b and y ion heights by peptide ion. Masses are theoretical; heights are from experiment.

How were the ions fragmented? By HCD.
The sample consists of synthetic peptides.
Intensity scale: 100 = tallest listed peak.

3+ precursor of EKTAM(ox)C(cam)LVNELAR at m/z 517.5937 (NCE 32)
175.119	15	y1
246.156	8	y2
258.145	1	b2
301.666	1	y5(2+)
359.240	18	y3
369.151	3	b6(2+)
425.694	2	b7(2+)
430.230	1	b4
488.283	17	y4
577.265	3	b5
602.326	100	y5
701.394	48	y6
711.366	1	y12(2+)
737.296	14	b6
814.478	3	y7
850.380	9	b7
949.448	2	b8
974.509	3	y8

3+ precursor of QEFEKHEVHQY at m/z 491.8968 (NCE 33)
182.081	100	y1
258.108	20	b2
310.140	54	y2
400.190	1	b6(2+)
405.177	4	b3
406.688	61	y6(2+)
447.199	51	y3
464.712	1	b7(2+)
470.735	36	y7(2+)
535.257	24	y8(2+)
546.267	22	y4
582.775	47	b9(2+)
608.791	55	y9(2+)
646.805	18	b10(2+)
673.312	10	y10(2+)
675.310	27	y5
812.369	28	y6
940.464	5	y7
1027.484	2	b8
1069.506	1	y8

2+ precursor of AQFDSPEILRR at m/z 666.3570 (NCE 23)
175.119	7	y1
200.103	6	b2
347.171	2	b3
392.245	2	y6(2+)
435.761	100	y7(2+)
462.198	2	b4
557.388	6	y4
566.809	3	y9(2+)
630.838	1	y10(2+)
775.326	3	b7
783.484	2	y6
870.516	3	y7
1132.611	2	y9
1157.595	6	b10

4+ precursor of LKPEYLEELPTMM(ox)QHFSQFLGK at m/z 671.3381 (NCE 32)
147.113	9	y1
204.134	31	y2
242.186	14	b2
317.218	14	y3
340.192	1	y6(2+)
437.239	3	b7(2+)
464.287	9	y4
468.282	1	b4
482.256	4	y8(2+)
501.761	4	b8(2+)
523.251	40	y13(3+)
592.345	2	y5
619.803	6	y10(2+)
631.345	7	b5
679.377	11	y6
685.323	16	y11(2+)
735.847	22	y12(2+)
784.373	100	y13(2+)
814.389	2	y20(3+)
826.446	12	y7
840.915	7	y14(2+)
873.472	13	b7
905.437	2	y15(2+)
928.950	1	b15(2+)
963.505	11	y8
1002.514	47	b8
1026.500	2	y17(2+)
1091.563	4	y9
1115.598	5	b9
1238.599	4	y10
1369.639	2	y11
1567.740	1	y13

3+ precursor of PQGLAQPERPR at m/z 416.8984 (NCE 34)
175.119	15	y1
214.640	2	y3(2+)
226.119	14	b2
272.172	10	y2
283.140	4	b3
327.688	13	y5(2+)
391.717	4	y6(2+)
427.236	15	y7(2+)
428.273	5	y3
467.261	3	b5
483.778	7	y8(2+)
512.288	100	y9(2+)
576.318	83	y10(2+)
654.368	15	y5
782.427	3	y6
853.464	3	y7

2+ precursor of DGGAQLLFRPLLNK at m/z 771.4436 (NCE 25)
147.113	16	y1
230.077	18	b3
261.156	35	y2
301.114	26	b4
374.240	18	y3
429.173	27	b5
542.257	42	b6
557.361	4	y9(2+)
584.377	45	y5
584.827	4	b11(2+)
621.390	26	y10(2+)
641.369	4	b12(2+)
655.341	20	b7
656.909	9	y11(2+)
685.419	12	y12(2+)
698.391	7	b13(2+)
713.930	100	y13(2+)
740.478	38	y6
802.409	13	b8
887.546	67	y7
958.510	49	b9
1000.630	60	y8
1113.714	43	y9
1168.647	20	b11
1241.773	17	y10
1281.731	50	b12
1395.774	19	b13

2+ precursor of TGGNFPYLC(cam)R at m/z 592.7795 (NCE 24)
159.076	6	b2
175.119	4	y1
216.098	3	b3
330.141	11	b4
335.150	7	y2
354.679	4	y5(2+)
428.213	3	y6(2+)
448.234	4	y3
477.209	19	b5
485.234	1	y7(2+)
513.745	2	y8(2+)
542.256	1	y9(2+)
574.262	1	b6
611.297	6	y4
708.350	100	y5
737.325	1	b7
850.409	1	b8
855.418	16	y6
969.461	3	y7
1010.440	1	b9
1026.483	5	y8
1083.504	1	y9

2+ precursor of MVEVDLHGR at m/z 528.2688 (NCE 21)
175.119	4	y1
231.116	53	b2
232.140	13	y2
348.693	4	y6(2+)
360.159	31	b3
369.199	11	y3
413.214	43	y7(2+)
459.227	7	b4
462.749	22	y8(2+)
482.283	12	y4
574.254	7	b5
597.310	37	y5
696.379	33	y6
824.397	7	b7
825.421	100	y7
881.419	3	b8
924.490	14	y8